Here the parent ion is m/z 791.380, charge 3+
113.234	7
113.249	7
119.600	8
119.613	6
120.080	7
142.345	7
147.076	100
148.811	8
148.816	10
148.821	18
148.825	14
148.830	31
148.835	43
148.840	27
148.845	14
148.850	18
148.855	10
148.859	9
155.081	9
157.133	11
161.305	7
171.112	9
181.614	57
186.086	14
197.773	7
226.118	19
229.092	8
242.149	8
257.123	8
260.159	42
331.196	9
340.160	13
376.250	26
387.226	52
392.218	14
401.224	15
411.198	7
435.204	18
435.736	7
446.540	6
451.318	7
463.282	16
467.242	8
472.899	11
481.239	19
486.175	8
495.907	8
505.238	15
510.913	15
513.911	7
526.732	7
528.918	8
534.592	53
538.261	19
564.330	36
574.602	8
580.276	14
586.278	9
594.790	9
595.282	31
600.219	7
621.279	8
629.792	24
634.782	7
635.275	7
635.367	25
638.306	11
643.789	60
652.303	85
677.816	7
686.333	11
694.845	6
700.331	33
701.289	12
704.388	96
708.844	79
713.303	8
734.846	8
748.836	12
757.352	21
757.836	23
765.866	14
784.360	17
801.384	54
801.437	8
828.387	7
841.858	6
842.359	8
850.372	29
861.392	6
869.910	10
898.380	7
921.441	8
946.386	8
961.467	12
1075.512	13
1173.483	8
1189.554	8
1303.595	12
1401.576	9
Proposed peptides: {"(+304.21)-ASTAS(+79.97)PC(+57.02)NNNINAATAVALQ": "confident"}
PTMs: a TMTpro tag on the N-terminus, phosphorylation on S5 and carbamidomethylation on C7 | Molecular formula: C88[13C]7H160N27[15N]2O37PS | Cleavages seen: 9 of 19 | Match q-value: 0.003 | Species: Homo sapiens | Observed mass: 2371.118 Da | Specificity: one end was not made by the enzyme
Fragment matches:
  147.08 y(1)
  242.15 y(2)-H2O
  257.12 int(NAA)
  260.16 y(2)
  331.20 y(3)
  376.25 b(1)
  463.28 b(2)
  486.18 int(PC(+57.02)NN)
  564.33 b(3)
  600.22 int(PC(+57.02)NNN)
  635.37 b(4)
  704.39 b(5)-H3PO4
  713.30 int(PC(+57.02)NNNI)
  784.36 b(5)-H2O
  801.44 b(6)-H3PO4
  961.47 b(7)-H3PO4
  1075.51 b(8)-H3PO4
  1173.48 b(8)
  1189.55 b(9)-H3PO4
  1303.60 b(10)-H3PO4
  1401.58 b(10)

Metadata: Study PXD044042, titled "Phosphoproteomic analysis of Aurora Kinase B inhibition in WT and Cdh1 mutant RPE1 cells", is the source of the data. The sample was taken from Homo sapiens. The sample: strain: RPE1; material: cells; tmt mix: wild type and Cdh1 mutant, barasertib and untreated. The digesting enzyme was trypsin. The spectra come from Orbitrap Eclipse, and fragmentation was by HCD.